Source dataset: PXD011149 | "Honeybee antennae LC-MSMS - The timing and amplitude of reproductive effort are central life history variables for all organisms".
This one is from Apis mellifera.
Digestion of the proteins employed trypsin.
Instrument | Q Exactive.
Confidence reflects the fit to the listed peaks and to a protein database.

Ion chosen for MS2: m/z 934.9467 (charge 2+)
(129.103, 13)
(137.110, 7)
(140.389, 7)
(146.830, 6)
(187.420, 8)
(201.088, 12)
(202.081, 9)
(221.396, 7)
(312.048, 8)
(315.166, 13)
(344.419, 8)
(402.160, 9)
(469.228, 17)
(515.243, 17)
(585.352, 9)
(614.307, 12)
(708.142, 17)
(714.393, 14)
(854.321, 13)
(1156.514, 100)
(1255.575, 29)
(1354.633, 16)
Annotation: 129.103 (y1-H2O), 201.088 (b2), 202.081 (internal SN), 315.166 (internal SNL), 402.160 (b4), 515.243 (b5), 614.307 (b6), 714.393 (y5), 1156.514 (y9), 1255.575 (y10), 1354.633 (y11)
Ranked matches:
#1 AESNLVVPDDDEFYKK (0.90)
Mods: none | Theoretical neutral mass: 1867.8840 Da | Matched intensity: 69% | Source protein: Alpha-tocopherol transfer protein isoform X1 (727007, A0A7M7FZI2)